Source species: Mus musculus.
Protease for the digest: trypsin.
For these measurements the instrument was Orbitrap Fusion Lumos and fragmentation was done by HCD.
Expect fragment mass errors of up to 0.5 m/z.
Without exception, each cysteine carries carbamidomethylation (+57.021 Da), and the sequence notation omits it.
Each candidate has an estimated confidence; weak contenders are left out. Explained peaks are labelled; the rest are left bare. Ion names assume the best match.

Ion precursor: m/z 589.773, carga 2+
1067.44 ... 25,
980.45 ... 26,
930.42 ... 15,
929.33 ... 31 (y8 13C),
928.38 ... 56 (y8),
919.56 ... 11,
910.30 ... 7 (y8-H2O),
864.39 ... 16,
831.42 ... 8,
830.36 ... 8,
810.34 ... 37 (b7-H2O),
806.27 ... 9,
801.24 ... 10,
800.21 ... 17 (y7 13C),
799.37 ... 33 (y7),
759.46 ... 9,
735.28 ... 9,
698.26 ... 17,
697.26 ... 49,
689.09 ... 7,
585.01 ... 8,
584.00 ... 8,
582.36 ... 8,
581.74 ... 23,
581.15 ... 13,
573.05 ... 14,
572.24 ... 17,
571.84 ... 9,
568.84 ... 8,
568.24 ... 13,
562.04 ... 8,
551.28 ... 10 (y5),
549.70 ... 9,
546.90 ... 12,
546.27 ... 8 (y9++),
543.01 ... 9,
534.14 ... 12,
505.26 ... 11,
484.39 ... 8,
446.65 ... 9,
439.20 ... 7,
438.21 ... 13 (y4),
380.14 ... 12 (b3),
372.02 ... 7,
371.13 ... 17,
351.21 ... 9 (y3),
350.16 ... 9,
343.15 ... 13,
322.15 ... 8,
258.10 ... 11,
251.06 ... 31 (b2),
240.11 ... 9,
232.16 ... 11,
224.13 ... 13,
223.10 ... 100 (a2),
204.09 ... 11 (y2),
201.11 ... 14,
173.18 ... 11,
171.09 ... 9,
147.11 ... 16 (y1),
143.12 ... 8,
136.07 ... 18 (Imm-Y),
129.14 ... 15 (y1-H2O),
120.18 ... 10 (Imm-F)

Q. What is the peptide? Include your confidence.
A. {"SYETM[Oxidation]LSFGK": "99%"}

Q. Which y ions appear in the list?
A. y1, y2, y3, y4, y5, y7, y8 and y9.

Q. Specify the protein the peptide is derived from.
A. Receptor expression-enhancing protein 4 (Reep4, Q8K072), residues 114 to 123.